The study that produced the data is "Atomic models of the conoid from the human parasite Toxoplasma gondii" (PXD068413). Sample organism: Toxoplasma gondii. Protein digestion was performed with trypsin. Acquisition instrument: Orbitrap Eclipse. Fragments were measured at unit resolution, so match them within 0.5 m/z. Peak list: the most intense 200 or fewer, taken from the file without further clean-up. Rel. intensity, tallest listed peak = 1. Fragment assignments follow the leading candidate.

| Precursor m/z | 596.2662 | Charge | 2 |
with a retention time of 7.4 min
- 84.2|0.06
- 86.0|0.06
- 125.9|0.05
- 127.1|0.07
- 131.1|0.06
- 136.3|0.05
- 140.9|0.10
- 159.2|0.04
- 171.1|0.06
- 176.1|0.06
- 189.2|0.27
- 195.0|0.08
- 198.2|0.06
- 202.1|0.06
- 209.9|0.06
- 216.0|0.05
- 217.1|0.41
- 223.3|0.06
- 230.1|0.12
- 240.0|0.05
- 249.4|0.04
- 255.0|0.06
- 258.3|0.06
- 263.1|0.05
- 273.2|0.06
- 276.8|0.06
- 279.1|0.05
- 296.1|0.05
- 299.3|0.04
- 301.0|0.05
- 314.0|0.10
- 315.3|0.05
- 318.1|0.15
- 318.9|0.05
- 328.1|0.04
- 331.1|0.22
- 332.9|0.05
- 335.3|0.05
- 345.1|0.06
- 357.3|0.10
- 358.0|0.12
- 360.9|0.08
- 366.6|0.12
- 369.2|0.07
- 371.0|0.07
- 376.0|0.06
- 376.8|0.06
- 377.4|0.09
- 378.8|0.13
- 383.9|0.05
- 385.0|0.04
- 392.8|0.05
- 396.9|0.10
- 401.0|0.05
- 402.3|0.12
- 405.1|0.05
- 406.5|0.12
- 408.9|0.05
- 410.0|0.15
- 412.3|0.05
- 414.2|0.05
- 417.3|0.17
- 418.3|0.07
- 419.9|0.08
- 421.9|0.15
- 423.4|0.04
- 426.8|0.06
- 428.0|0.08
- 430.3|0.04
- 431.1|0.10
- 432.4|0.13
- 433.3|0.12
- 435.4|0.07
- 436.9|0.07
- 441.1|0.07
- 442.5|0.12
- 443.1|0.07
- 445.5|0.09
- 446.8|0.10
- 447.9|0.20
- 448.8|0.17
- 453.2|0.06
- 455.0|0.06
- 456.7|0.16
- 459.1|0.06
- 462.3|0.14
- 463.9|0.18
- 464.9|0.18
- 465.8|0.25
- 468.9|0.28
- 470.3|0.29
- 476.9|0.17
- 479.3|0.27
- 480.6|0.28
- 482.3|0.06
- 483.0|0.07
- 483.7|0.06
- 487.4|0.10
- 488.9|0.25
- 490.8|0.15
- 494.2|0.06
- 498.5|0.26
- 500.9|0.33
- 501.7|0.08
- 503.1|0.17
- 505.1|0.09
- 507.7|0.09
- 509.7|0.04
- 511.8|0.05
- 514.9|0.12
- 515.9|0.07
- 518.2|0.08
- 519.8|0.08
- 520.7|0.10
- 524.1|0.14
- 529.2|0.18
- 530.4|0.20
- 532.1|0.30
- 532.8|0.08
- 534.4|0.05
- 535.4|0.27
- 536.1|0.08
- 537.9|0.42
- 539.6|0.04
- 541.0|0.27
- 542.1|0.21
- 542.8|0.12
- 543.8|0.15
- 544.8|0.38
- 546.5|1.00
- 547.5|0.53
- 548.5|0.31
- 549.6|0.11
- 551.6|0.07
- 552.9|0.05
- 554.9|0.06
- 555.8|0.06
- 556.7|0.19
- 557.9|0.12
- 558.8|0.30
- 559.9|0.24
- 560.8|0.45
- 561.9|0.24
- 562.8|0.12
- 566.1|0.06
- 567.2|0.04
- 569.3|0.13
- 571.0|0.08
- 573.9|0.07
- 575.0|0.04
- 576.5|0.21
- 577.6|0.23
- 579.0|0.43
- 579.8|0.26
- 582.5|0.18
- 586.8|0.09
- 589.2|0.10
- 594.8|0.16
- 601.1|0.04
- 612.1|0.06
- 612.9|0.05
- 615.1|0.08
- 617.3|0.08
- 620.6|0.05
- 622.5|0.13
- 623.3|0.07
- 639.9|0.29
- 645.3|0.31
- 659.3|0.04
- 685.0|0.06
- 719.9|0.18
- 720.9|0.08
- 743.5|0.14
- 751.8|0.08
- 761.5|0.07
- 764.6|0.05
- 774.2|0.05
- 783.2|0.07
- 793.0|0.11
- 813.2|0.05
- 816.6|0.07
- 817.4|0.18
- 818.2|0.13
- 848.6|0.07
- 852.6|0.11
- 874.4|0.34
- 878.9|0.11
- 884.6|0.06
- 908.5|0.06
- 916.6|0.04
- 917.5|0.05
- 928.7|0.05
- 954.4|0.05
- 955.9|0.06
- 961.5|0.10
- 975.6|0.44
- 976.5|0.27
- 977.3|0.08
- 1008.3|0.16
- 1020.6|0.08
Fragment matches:
a2 189.2
b2 217.1
b3 318.1
b4-H2O 357.3
y4 or b5 432.4
y6 546.5
y7 645.3
y9 817.4
y10 874.4
y11 975.6
y11 iso1 976.5
First choice: SETGGDVGGAGER, probability 99%
PTMs: none | Error: +1.2 ppm | Matched intensity: 14% | Backbone bonds with an ion: 5 of 12 | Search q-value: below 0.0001 | Protein: Uncharacterized protein (TGME49_219710, S8FZD4) | Taxon: Toxoplasma gondii | Neutral mass: 1190.518 Da